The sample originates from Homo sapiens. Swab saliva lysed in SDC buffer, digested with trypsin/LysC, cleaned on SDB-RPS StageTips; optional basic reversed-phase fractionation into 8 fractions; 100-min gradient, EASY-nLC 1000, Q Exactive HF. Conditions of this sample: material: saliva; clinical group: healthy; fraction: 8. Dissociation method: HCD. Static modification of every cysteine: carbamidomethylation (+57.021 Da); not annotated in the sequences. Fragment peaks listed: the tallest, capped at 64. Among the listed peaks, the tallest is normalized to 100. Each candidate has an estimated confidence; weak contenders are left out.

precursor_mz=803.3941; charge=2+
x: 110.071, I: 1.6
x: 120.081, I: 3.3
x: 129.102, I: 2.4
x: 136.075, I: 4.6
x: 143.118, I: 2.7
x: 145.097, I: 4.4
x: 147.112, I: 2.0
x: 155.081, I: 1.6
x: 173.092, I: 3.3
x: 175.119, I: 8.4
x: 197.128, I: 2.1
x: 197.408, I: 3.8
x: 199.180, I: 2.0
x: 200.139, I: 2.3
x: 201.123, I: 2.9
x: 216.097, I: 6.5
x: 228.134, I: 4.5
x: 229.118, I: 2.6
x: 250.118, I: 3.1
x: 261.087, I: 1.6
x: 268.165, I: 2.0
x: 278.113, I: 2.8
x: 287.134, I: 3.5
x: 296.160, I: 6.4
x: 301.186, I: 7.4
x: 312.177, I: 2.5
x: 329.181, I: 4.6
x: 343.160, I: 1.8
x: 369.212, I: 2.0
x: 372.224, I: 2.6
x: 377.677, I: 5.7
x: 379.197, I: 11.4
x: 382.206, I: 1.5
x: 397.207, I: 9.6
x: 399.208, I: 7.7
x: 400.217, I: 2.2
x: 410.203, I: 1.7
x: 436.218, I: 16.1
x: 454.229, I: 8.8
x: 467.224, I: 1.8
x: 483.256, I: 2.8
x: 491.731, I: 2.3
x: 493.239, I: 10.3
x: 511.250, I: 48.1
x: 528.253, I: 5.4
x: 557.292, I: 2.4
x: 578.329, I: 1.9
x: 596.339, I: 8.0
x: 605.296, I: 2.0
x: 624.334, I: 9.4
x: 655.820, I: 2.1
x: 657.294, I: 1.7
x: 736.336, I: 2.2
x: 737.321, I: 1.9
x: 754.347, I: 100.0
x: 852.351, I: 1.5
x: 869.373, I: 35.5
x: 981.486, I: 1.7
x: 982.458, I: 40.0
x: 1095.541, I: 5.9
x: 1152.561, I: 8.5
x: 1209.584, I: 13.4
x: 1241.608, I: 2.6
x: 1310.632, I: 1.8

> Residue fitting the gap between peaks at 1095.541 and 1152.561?
They sit 57.020 apart, and that matches glycine (G) (residue mass 57.021).

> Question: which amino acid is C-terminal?
Arginine, written R.

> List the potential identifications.
[Gln->pyro-Glu]-QIATGGIIDPEESHR [almost certain, 99%]

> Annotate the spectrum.
y1 175.119
y2 312.177
y3 399.208
y4 528.253
y5 657.294
y6 754.347
y7 869.373
y8 982.458
y8++ 491.731
y9 1095.541
y10 1152.561
y11 1209.584
y11++ 605.296
y12 1310.632
y12++ 655.820
b3 296.160
b4 397.207
b5 454.229
b6 511.250
b7 624.334
y6-H2O 736.336
y6-NH3 737.321
y7-NH3 852.351
b4-H2O 379.197
b5-H2O 436.218
b6-H2O 493.239
a2 197.128
a3 268.165
a4 369.212
a6 483.256
a7 596.339
internal AT-CO 145.097
internal AT-H2O 155.081
internal AT 173.092
internal ID-CO 201.123
internal TGG 216.097
internal GGI 228.134
internal ID 229.118
internal ATGG 287.134
internal TGGI 329.181
imm. H 110.071

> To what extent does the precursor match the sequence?
The calculated m/z equals 803.3970; accordingly, the error equals -3.6 ppm.

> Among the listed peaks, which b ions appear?
b3, b4, b5, b6 and b7.

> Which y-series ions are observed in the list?
y1, y2, y3, y4, y5, y6, y7, y8, y9, y10, y11 and y12.

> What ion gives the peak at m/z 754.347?
Peak m/z 754.347 -> y6: the last 6 residues (PEESHR), charge 1+.